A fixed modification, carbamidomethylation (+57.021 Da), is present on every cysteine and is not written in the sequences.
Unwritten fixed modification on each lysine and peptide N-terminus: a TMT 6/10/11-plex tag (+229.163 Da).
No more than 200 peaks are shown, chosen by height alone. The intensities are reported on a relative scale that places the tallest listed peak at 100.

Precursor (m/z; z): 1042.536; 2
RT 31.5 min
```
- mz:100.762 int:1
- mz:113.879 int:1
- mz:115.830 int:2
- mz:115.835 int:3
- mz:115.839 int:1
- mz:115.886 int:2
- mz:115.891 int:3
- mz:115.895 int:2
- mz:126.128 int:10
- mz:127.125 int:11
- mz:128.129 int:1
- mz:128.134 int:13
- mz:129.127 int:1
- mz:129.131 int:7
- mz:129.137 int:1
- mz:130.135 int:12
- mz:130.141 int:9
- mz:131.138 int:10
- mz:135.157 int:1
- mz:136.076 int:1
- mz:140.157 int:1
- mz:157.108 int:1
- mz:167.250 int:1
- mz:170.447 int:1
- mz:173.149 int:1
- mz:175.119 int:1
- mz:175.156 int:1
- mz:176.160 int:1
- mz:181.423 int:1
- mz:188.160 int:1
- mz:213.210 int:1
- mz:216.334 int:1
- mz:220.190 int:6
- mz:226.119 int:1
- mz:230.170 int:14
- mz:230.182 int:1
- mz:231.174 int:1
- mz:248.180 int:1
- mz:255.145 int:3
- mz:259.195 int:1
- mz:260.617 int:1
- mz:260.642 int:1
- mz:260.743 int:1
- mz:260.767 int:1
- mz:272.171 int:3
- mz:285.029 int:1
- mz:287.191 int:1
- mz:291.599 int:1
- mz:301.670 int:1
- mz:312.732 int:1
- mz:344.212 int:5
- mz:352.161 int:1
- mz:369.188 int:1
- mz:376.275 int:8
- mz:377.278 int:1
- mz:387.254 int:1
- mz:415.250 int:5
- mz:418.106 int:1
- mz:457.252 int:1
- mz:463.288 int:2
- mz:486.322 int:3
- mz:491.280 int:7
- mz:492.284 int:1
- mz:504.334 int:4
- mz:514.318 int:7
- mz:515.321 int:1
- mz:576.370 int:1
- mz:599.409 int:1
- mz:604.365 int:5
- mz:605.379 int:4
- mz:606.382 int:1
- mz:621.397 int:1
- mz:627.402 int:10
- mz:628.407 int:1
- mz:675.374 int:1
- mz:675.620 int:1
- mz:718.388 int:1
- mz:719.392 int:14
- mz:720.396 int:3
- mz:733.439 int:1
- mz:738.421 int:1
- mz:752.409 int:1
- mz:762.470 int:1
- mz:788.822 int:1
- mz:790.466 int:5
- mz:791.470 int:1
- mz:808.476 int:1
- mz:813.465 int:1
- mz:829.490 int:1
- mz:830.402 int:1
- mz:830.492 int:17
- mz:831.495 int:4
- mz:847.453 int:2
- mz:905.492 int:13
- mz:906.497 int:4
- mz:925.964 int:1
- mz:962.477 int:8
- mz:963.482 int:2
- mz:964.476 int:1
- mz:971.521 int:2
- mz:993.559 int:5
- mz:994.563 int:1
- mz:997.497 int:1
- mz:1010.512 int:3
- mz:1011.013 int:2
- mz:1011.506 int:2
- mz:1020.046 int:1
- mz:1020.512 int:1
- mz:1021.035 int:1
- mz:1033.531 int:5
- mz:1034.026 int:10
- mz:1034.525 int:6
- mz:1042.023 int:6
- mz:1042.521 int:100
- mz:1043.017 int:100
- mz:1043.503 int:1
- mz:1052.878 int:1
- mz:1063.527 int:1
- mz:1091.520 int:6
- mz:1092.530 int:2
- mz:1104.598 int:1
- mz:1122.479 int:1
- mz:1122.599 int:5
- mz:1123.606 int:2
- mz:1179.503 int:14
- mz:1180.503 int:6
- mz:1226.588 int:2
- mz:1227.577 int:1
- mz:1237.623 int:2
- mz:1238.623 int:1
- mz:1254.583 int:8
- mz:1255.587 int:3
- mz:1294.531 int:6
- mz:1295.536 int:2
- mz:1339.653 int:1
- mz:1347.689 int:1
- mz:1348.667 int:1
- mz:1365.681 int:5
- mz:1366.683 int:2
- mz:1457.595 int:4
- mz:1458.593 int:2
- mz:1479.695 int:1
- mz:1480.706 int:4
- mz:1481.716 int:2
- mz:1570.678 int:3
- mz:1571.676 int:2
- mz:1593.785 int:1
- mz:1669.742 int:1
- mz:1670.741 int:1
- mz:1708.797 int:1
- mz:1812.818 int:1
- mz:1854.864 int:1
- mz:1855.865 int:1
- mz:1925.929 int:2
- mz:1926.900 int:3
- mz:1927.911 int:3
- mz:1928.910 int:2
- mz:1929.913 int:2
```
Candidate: NFIDQDEYPQTQK
How sure: 99%
Lower-ranked matches: none
Modified residues: only the fixed ones | Molecular formula: C87[13C]8H144N20[15N]2O30 | Calculated mass: 2083.0628 Da | Matched intensity: 40% | Cleavages seen: 12 of 12 | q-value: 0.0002 | Stretches of unproven order: none
Ions assigned: y5 (830.492); b4 (719.392); tag ion (230.170); reporter ion (128.134); reporter ion (130.135); reporter ion (127.125); reporter ion (131.138); precursor-NH3^2+ (1034.026); reporter ion (126.128); reporter ion (130.141); b8 (1254.583); b6 (962.477); y1 (376.275); b2 (491.280); reporter ion (129.131); precursor-NH3^2+ isotope (1034.525); b7 (1091.520); b3 (604.365); b1 (344.212); y7 (1122.599); y6 (993.559); y9 (1365.681); precursor-H2O^2+ (1033.531); y3 (605.379); y5 isotope (831.495); y2 (504.334); y10 (1480.706); b4 isotope (720.396); b8 isotope (1255.587); y2-H2O (486.322); b6 isotope (963.482); y9 isotope (1366.683); b5 (847.453); a2 (463.288); b7 isotope (1092.530); y10 isotope (1481.716); y7 isotope (1123.606); a8 (1226.588); y8 (1237.623); y9-NH3 (1348.667); a3 (576.370); y6 isotope (994.563); reporter ion (128.129); y11 (1593.785); reporter ion (129.127); b12 (1708.797); a7 (1063.527); b10 (1479.695); y1 isotope (377.278); b2 isotope (492.284); internal PQ (226.119); y8 isotope (1238.623); y5-NH3 (813.465); tag ion isotope (231.174); y4 (733.439); y3 isotope (606.382); reporter ion (129.137); Y immonium (136.076)

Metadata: The sample comes from Oceanidesulfovibrio marinus. Sample conditions: run type: fraction series; strain: CS1; material: cells. Peptides were generated by digestion with trypsin. Spectra were acquired by HCD fragmentation; the instrument was Q Exactive Plus.